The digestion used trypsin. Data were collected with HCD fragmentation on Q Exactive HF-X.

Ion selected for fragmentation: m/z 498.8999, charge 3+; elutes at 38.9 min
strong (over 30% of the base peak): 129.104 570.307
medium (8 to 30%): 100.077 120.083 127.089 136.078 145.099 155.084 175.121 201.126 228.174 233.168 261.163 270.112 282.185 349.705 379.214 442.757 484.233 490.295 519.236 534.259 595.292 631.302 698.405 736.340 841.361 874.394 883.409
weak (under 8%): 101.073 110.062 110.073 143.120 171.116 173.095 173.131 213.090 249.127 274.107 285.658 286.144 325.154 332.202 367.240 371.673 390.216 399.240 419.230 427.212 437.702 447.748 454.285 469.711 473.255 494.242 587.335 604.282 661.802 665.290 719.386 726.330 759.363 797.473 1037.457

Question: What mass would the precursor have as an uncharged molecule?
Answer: The value is 1493.678 Da, the product of (m/z − 1.00728) and 3.

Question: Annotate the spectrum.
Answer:
y(1) 175.121
y(3) 427.212
y(4) 484.233
y(5) 631.302
y(6) 759.363
y(7) 874.394
y(7)²⁺ 437.702
y(8) 1037.457
y(8)²⁺ 519.236
y(10)²⁺ 604.282
y(11)²⁺ 661.802
b(2) 173.095
y(6)-NH3²⁺ 371.673
b(2)-H2O 155.084
b(3)-H2O 270.112
a(2) 145.099
int TDG 274.107
int DGL 286.144
immonium Q 101.073
immonium H 110.073
immonium F 120.083
immonium Y 136.078

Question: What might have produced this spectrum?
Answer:
1. ATDGLYDQFGHDR | 0.99
Likely co-fragmented peptide: GPDMTDFGR (2+, m/z 498.22): y(3) 379.214, y(4) 494.242, y(5) 595.292, y(6) 726.330, y(7) 841.361